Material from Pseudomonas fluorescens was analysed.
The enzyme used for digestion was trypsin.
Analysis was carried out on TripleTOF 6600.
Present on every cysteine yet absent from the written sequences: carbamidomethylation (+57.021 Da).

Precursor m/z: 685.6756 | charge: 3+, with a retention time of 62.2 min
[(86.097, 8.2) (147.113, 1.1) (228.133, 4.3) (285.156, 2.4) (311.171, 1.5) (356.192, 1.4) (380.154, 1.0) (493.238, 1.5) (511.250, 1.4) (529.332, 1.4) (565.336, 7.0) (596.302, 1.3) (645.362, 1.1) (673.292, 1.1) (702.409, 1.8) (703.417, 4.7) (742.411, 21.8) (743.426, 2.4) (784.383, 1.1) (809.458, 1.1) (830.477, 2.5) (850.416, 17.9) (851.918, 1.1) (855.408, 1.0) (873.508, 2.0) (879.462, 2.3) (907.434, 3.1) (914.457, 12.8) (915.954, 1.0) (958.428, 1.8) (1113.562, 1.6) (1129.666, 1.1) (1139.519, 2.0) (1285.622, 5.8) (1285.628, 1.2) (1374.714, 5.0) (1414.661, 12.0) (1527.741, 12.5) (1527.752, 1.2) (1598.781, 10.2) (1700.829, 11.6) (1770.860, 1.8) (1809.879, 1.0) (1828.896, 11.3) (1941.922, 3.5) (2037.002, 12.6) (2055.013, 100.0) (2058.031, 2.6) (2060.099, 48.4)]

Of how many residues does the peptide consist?
20 residues long.

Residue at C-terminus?
Residue: lysine (K).

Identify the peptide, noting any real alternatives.
LNGATAIEGDSFHPAANIEK
Match confidence: 0.99

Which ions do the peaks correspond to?
147.11 -> y1+; 645.36 -> y6+; 742.41 -> y7+; 879.46 -> y8+; 1113.56 -> y10+; 1285.62 -> y12+; 1414.66 -> y13+; 1527.74 -> y14+; 1598.78 -> y15+; 850.42 -> y16++; 1770.86 -> y17+; 914.46 -> y18++; 1941.92 -> y19+; 228.13 -> b2+; 285.16 -> b3+; 356.19 -> b4+; 1809.88 -> y18-H2O+; 511.25 -> b6-NH3+; 2055.01 -> prec+; 596.30 -> internal-PAANIE; 86.10 -> imm L/I

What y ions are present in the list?
y1, y6, y7, y8, y10, y12, y13, y14, y15, y16, y17, y18 and y19.

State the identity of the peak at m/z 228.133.
The peak at m/z 228.133 is b2+: the first 2 residues (LN), charge 1+.

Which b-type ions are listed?
b2, b3 and b4.

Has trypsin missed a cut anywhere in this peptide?
Missed cleavages: none.